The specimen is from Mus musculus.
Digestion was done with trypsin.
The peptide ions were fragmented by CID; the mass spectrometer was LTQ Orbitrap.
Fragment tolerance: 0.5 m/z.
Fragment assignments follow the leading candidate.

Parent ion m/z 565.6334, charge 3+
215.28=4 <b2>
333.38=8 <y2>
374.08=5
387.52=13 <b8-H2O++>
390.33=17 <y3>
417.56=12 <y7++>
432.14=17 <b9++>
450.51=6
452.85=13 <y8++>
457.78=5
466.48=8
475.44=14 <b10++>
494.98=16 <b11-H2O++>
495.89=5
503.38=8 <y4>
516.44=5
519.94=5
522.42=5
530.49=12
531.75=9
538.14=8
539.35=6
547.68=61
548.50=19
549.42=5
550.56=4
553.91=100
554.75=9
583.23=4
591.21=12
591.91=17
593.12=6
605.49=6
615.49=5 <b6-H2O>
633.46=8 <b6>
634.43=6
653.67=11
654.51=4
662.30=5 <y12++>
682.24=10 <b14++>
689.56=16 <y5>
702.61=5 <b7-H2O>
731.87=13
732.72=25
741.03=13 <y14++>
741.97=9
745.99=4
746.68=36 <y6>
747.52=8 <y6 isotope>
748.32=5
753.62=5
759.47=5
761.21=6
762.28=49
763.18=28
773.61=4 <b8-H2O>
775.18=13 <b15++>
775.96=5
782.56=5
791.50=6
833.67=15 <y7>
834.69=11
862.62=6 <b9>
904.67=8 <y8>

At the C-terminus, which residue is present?
K (lysine).

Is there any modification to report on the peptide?
No.

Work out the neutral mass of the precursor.
The calculation (m/z − 1.00728) × 3 returns 1693.878 Da.

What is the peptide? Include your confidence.
LTSALFSAASGWLGWK - 99%

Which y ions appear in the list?
y2, y3, y4, y5, y6, y7, y8, y12 and y14.

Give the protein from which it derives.
Rab3 GTPase-activating protein non-catalytic subunit (Rab3gap2, Q8BMG7), residues 336 to 351.

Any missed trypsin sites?
None present.